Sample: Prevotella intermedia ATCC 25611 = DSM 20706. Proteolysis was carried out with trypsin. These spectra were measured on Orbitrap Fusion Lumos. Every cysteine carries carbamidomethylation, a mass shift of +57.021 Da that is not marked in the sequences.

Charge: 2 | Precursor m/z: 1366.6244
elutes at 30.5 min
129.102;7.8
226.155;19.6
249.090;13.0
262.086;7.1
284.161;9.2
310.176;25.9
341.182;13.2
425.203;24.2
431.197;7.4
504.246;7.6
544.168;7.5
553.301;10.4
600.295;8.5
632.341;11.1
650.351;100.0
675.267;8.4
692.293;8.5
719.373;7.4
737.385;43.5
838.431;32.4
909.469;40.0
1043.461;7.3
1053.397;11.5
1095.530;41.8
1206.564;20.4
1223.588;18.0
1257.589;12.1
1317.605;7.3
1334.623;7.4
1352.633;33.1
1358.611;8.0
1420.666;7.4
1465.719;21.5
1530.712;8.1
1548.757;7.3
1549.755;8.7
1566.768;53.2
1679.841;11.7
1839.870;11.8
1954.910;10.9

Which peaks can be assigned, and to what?
310.176 y2, 425.203 y3, 553.301 y4, 650.351 y5, 737.385 y6, 838.431 y7, 909.469 y8, 1095.530 y10, 1223.588 y11, 1352.633 y12, 1465.719 y13, 1566.768 y14, 1679.841 y15, 1839.870 y16, 692.293 b6, 1053.397 b9, 129.102 y1-H2O, 632.341 y5-H2O, 719.373 y6-H2O, 1206.564 y11-NH3, 1334.623 y12-H2O, 1548.757 y14-H2O, 284.161 b3-H2O, 431.197 b4-H2O, 675.267 b6-NH3, 226.155 int PK, 249.090 int TM[+15.9949], 262.086 int M[+15.9949]N, 341.182 int PKD, 504.246 int PKDY, 1549.755 y14-H2O 13C

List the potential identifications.
LSTM[+15.9949]NESNCITLEQGEATSPKDYK (near certain)

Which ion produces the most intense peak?
The ion at m/z 650.351 is y5, corresponding to the last 5 residues (PKDYK), charge 1+.

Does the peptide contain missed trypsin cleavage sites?
1: after K21.